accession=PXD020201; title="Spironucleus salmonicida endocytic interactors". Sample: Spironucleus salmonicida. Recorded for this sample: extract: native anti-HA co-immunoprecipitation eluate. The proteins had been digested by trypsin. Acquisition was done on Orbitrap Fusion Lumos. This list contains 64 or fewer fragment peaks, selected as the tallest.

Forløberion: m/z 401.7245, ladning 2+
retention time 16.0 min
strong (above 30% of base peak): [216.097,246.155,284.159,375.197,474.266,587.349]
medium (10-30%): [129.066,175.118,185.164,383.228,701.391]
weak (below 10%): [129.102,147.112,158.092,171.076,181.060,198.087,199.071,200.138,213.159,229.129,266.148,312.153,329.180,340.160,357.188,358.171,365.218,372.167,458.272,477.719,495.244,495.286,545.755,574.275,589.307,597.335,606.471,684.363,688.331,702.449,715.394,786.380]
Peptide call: TNIVEAR [0.95]
PTMs: none; Theoretical neutral mass: 801.4345 Da; Order taken from the database: none
Matched peaks:
- y1-NH3+, 158.092
- y1+, 175.118
- int(IV-CO), 185.164
- b2-H2O+, 198.087
- b2-NH3+, 199.071
- int(IV), 213.159
- b2+, 216.097
- y2-NH3+, 229.129
- y2+, 246.155
- b3-NH3+, 312.153
- b3+, 329.180
- y3-H2O+, 357.188
- y3-NH3+, 358.171
- y3+, 375.197
- y4+, 474.266
- y5+, 587.349
- y6-NH3+, 684.363
- y6+, 701.391